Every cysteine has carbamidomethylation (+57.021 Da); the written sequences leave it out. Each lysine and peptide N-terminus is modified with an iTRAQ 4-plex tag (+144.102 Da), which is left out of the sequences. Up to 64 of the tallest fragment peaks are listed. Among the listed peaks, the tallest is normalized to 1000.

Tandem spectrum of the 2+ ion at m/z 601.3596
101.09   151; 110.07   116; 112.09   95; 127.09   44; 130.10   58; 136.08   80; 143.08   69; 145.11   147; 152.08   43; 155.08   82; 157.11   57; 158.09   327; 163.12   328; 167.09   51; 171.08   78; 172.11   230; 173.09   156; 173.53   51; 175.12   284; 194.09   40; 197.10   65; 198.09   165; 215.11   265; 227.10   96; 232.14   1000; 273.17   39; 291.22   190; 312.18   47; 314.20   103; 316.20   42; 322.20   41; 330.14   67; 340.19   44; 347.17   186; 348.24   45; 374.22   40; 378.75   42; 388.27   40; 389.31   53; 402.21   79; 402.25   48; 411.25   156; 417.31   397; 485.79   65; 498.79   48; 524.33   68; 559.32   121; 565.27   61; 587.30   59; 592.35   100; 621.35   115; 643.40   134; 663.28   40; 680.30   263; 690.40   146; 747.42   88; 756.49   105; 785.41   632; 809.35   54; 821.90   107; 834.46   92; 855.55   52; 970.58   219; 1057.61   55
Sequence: KPELVN(deam)GR (prob. 99%)
Chemical formula: C47[13C]6H92N14[15N]2O15 | Theoretical neutral mass: 1200.7070 Da | Error: -2.0 ppm | From protein: C4b-binding protein alpha chain (C4BPA, P04003) | Protein positions: 486-493 | Measured neutral mass: 1200.705 Da | Residues whose order the peaks leave open: P2-E3
Fragment assignments: 112.09 Imm-R-NH3 | 145.11 whole tag | 157.11 y1-H2O | 158.09 y1-NH3 | 175.12 y1 | 215.11 y2-NH3 | 227.10 PE internal | 232.14 y2 | 330.14 y3-NH3 | 340.19 PEL internal | 347.17 y3 | 378.75 b4++ | 389.31 a1 | 417.31 b1 | 485.79 b6++ | 559.32 y5 | 592.35 parent-H2O++ | 643.40 b3 | 756.49 b4 | 785.41 y7 | 855.55 b5 | 970.58 b6

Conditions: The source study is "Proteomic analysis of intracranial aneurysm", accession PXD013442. The sample was taken from Homo sapiens. Sample conditions: material: brain vessel tissue; groups in itraq mix: control and three intracranial aneurysm subgroups (pooled). The digesting enzyme was trypsin. The fragmentation method was HCD, and the measurements were made on LTQ Orbitrap.